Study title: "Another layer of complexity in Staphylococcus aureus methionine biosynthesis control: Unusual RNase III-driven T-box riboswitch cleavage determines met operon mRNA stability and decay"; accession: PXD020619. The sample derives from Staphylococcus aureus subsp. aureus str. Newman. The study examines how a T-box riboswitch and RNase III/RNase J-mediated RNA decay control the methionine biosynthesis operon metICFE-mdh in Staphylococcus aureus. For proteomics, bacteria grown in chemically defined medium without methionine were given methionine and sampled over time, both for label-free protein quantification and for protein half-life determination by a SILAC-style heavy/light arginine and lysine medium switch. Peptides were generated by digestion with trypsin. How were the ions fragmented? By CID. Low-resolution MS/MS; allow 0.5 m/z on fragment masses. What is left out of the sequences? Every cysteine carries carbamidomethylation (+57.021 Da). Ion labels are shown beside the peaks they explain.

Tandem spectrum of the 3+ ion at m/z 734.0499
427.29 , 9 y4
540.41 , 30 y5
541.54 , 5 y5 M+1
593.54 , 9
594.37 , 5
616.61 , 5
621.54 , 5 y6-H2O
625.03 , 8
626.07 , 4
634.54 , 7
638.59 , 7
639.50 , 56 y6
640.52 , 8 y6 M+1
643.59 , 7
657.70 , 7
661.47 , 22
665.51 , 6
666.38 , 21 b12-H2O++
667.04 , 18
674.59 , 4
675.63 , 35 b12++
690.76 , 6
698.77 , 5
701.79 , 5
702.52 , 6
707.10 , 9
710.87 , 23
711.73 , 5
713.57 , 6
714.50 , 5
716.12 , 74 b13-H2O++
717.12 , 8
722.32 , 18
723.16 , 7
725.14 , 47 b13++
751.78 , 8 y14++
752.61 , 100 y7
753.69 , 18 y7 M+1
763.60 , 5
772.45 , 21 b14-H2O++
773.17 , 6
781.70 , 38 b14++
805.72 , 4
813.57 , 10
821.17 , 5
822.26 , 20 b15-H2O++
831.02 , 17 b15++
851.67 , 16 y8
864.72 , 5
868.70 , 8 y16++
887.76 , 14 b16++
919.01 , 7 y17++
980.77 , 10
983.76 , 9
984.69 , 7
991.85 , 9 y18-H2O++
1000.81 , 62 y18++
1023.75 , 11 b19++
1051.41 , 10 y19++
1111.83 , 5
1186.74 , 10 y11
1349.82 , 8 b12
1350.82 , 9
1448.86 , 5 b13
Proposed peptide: VTYTPHVDTGDYVIVINASK(+8.01) (near certain, 99%)
Backbone bonds with an ion: 12 of 19
From protein: Large ribosomal subunit protein uL13 (rplM, A6QJ60)
Location: 43-62
Order not shown by the fragments: P5-H6, V7-T9, G10-Y12, N17-S19